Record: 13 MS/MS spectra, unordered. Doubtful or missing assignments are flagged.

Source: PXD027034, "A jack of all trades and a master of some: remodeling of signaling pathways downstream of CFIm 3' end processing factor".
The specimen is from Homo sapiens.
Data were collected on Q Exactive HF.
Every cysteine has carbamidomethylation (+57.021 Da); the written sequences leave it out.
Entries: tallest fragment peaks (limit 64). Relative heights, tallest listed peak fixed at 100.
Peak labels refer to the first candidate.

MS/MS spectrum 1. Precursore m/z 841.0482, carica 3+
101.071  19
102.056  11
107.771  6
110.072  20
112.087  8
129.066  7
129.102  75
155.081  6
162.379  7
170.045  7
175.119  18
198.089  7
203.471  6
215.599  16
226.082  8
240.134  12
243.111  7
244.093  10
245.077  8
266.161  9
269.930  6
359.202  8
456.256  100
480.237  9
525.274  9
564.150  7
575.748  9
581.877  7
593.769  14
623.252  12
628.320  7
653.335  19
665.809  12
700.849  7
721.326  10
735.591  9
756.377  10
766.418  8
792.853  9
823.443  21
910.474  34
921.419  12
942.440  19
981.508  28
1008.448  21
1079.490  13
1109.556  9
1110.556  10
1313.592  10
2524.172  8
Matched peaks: no assignments
ID: no peptide assigned

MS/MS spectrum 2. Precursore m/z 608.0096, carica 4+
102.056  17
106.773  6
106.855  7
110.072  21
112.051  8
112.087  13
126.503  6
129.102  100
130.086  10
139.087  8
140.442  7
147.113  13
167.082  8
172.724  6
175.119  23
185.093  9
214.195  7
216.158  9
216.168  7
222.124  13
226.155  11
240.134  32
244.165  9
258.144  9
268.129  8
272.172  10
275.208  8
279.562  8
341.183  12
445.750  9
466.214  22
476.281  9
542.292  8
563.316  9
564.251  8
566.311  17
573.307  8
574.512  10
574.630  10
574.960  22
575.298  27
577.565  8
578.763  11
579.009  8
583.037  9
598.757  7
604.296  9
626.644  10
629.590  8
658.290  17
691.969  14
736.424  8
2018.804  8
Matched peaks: no assignments
ID: no peptide assigned

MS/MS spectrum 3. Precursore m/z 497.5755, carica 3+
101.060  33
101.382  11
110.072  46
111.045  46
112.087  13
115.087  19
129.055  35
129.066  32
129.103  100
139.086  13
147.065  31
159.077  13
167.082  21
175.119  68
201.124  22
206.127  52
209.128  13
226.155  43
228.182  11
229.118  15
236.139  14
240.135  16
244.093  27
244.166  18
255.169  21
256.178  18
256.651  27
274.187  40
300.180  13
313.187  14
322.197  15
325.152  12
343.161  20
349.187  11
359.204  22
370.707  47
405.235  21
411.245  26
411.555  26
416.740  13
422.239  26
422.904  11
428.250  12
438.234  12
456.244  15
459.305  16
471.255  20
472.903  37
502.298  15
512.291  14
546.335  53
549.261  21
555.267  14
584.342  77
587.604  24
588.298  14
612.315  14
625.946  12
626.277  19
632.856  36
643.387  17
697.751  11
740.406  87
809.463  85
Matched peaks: no assignments
ID: unidentified

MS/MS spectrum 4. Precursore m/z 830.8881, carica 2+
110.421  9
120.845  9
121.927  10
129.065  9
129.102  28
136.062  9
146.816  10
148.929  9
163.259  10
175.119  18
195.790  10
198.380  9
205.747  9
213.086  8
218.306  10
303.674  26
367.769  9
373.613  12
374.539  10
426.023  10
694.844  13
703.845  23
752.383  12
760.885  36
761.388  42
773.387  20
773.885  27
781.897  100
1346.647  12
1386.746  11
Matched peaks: no assignments
ID: unknown

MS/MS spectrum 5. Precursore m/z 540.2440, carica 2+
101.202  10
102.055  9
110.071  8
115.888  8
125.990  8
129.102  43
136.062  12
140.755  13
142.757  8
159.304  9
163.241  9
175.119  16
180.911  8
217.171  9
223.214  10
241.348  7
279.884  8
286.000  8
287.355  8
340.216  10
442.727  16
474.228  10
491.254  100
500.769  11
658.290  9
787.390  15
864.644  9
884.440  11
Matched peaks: no assignments
ID: no reliable match

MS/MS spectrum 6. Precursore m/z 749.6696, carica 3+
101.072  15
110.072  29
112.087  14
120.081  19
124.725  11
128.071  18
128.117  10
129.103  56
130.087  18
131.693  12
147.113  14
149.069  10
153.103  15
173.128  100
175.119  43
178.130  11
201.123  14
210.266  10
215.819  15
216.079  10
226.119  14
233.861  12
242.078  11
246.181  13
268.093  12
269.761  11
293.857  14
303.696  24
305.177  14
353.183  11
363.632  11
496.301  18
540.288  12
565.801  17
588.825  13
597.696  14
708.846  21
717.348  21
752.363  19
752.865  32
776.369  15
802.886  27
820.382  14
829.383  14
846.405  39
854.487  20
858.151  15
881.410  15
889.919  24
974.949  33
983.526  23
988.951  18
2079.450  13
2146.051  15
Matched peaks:
* 175.12 = y1 +R
* 496.30 = y4 +AHI
* 854.49 = y7 +ETK
* 983.53 = y8 +E
* 565.80 = y9 2+ +F
* 708.85 = y12 2+ +GND
* 752.36 = y13 2+ +S
* 802.89 = y14 2+ +T
* 846.41 = y15 2+ +S
* 889.92 = y16 2+ +S
* 201.12 = b2 +TV
* 881.41 = y16-NH3 2+
* 974.95 = y18-H3PO4 2+
* 173.13 = a2
* 110.07 = immonium H
* 112.09 = immonium R-NH3
* 120.08 = immonium F
* 752.87 = y13 2+ iso1
ID: TVS[+79.9663]TSSTSGNDFEETKAHIR
Match confidence: 60%
Also possible: TVST[+79.9663]SSTSGNDFEETKAHIR (prob. 30%); TVSTS[+79.9663]STSGNDFEETKAHIR (prob. 5%)
Protein match: Protein Shroom3 (SHROOM3, Q8TF72)

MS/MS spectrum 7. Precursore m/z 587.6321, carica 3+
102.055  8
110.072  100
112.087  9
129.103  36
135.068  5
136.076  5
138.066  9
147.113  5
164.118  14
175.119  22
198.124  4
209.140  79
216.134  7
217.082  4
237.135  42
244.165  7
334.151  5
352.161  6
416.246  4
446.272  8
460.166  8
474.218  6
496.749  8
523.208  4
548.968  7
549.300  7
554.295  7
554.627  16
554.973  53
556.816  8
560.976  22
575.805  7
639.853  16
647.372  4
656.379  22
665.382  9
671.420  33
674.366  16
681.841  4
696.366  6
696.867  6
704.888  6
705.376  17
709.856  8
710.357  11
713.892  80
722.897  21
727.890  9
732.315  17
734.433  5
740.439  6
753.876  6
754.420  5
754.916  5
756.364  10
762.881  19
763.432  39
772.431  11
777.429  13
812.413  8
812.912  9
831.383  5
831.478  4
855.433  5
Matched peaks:
* 175.12 = y1 +R
* 446.27 = y4 +ASL
* 671.42 = y6 +PK
* 762.88 = y13 2+
* 812.41 = y14 2+ +V
* 237.14 = b2 +HV
* 352.16 = b3 +D
* 740.44 = y7-H3PO4
* 656.38 = y12-H3PO4 2+
* 696.37 = y12-H2O 2+
* 713.89 = y13-H3PO4 2+
* 753.88 = y13-H2O 2+
* 763.43 = y14-H3PO4 2+
* 334.15 = b3-H2O
* 496.75 = b9-H3PO4 2+
* 209.14 = a2
* 554.97 = precursor-H3PO4 3+
* 110.07 = immonium H
* 112.09 = immonium R-NH3
* 696.87 = y12-H2O 2+ iso1
* 812.91 = y14 2+ iso1
ID: HVDSLSQRS[+79.9663]PKASLR
Match confidence: 85%
Also possible: HVDS[+79.9663]LSQRSPKASLR (prob. 10%)
Modified residues: phosphorylation on S9
Protein match: Septin-9 (SEPTIN9, Q9UHD8)
Order not shown by the fragments: S4-S9, P10-K11, A12-L14

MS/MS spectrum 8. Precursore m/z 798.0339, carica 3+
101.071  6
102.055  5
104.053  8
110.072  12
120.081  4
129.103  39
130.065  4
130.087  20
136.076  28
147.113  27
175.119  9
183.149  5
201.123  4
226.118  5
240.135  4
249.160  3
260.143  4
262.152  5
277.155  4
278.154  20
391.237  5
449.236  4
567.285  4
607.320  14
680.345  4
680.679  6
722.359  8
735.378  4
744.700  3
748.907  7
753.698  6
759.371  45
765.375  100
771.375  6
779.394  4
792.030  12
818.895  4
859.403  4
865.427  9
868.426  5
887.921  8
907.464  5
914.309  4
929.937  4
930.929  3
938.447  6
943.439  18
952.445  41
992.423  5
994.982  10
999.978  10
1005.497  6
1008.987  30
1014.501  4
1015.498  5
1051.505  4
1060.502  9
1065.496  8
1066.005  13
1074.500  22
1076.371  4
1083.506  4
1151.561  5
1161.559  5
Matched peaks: no assignments
ID: unidentified

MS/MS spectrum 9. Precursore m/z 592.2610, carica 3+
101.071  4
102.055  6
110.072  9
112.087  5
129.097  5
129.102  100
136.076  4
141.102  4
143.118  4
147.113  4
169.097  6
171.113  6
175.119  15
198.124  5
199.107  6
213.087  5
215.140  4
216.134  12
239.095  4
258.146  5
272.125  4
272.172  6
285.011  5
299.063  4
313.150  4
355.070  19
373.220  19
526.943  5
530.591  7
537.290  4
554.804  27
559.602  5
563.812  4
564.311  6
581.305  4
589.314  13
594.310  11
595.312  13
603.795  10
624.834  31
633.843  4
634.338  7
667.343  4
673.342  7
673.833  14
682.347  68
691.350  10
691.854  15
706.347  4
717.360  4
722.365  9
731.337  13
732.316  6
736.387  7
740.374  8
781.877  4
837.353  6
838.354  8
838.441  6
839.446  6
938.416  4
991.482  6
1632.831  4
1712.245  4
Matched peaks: no assignments
ID: no reliable match

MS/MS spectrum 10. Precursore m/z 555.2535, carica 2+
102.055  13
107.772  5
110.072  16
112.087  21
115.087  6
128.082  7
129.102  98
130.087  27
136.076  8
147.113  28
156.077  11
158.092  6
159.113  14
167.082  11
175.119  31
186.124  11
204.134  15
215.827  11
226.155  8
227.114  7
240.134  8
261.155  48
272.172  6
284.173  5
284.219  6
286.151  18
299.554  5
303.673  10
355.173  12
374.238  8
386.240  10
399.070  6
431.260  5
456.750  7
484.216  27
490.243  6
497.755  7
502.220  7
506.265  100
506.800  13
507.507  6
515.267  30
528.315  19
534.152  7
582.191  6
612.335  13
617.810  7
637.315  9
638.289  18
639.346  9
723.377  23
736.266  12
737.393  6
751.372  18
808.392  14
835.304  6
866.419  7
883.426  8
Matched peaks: no assignments
ID: no reliable match

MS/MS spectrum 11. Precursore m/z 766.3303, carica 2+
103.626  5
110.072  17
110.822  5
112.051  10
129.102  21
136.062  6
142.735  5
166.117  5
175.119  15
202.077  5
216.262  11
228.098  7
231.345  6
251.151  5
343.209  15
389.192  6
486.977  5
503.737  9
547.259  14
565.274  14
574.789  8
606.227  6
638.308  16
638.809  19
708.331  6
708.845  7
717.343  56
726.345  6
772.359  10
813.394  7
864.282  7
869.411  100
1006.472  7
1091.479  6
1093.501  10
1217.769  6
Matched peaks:
* 175.12 = y1 +R
* 343.21 = y3 +PA
* 772.36 = y8
* 869.41 = y9 +P
* 1006.47 = y10 +H
* 503.74 = y10 2+
* 1093.50 = y11 +S
* 547.26 = y11 2+
* 638.31 = y13-H3PO4 2+
* 228.10 = b3-H3PO4
* 565.27 = b6-H3PO4
* 1091.48 = b12-H3PO4
* 717.34 = precursor-H3PO4 2+
* 110.07 = immonium H
* 638.81 = y13-H3PO4 2+ iso1
ID: SAS[+79.9663]LSHPGGEGEPAR
Match confidence: 85%
Also possible: S[+79.9663]ASLSHPGGEGEPAR (prob. 15%)
Modified residues: phosphorylation on S3
Protein match: Protein Shroom1 (SHROOM1, Q2M3G4)
Order not shown by the fragments: S1-L4, G8-E12, P13-A14

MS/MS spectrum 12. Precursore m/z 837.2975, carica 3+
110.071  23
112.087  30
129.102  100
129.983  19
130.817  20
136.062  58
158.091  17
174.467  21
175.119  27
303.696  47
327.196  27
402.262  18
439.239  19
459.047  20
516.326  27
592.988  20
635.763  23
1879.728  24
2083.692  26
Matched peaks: no assignments
ID: none found

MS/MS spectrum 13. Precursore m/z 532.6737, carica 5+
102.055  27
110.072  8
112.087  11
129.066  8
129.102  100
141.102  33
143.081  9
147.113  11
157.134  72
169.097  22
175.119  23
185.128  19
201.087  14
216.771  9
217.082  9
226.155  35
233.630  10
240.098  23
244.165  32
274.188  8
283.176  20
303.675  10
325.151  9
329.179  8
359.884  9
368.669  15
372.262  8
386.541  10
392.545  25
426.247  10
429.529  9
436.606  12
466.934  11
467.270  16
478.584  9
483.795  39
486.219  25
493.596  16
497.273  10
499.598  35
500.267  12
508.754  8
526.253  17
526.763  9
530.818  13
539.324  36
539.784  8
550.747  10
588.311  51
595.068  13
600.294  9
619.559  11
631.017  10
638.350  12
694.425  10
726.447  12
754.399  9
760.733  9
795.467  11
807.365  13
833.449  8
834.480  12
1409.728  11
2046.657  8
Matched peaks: no assignments
ID: no confident match